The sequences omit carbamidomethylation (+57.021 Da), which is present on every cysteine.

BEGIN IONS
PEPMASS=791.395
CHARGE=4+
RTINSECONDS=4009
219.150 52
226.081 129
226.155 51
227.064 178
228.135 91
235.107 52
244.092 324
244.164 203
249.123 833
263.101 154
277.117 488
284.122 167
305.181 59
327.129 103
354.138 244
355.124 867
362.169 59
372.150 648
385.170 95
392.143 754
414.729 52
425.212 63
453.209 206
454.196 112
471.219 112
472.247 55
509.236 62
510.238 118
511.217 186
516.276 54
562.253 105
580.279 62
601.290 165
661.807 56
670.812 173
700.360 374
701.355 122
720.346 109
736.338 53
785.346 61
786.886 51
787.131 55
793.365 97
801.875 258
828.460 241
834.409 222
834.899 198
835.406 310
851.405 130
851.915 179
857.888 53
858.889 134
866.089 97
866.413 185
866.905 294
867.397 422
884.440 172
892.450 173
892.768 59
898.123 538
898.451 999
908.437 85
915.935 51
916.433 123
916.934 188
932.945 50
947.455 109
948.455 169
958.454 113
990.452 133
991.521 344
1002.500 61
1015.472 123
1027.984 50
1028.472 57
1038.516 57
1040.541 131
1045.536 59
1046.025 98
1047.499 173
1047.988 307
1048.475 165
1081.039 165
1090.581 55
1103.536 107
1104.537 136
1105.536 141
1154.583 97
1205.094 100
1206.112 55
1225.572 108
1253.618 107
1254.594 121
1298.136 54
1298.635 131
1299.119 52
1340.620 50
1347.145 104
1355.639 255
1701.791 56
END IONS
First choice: QDQVPGETFASHDRIEVYVYKVENNPK [confident]
Monoisotopic mass: 3161.5418 Da | Explained intensity: 40% | Bond coverage: 15 of 26 | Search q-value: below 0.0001 | Protein's organism: Streptococcus mutans | Neutral mass: 3161.551 Da | Order not fixed by the main ion series: Q1-D2, G6-E7, S11-Y18, P26-K27
Labelled peaks:
| m/z | ion |
|---|---|
| 226.081 | b2-H2O |
| 226.155 | y2-H2O |
| 227.064 | b2-NH3 |
| 244.092 | b2 |
| 244.164 | y2 |
| 284.122 | PGE internal |
| 354.138 | b3-H2O |
| 355.124 | b3-NH3 |
| 372.150 | b3 |
| 385.170 | PGET internal |
| 414.729 | y7^2 |
| 453.209 | b4-H2O |
| 454.196 | b4-NH3 |
| 471.219 | b4 |
| 472.247 | y4 |
| 601.290 | y5 |
| 700.360 | y6 |
| 786.886 | precursor-H2O^4 |
| 787.131 | precursor-NH3^4 |
| 828.460 | y7 |
| 898.123 | y23^3 |
| 898.451 | y23^3 isotope |
| 991.521 | y8 |
| 1027.984 | b18-H2O^2 |
| 1028.472 | b18-NH3^2 |
| 1045.536 | y17^2 |
| 1081.039 | y18^2 |
| 1090.581 | y9 |
| 1154.583 | y19^2 |
| 1205.094 | y20^2 |
| 1298.136 | y22^2 |
| 1298.635 | y22^2 isotope |
Probable second peptide in the scan: FEDFVFNDNHGVNGPVAGM(+15.99)SAK (3+), giving b2 277.117, y3 305.181, b3 392.143, y5 509.236, b6 785.346, y10 947.455

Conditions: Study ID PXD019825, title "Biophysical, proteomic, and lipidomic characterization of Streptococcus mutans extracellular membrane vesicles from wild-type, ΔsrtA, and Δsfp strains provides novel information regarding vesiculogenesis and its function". The sample derives from Streptococcus mutans serotype C. Conditions of this sample: material: cytoplasmic membrane; medium: Terleckyj defined medium; genotype: srtA deletion. The peptides result from digestion with trypsin. MS instrument: Q Exactive HF.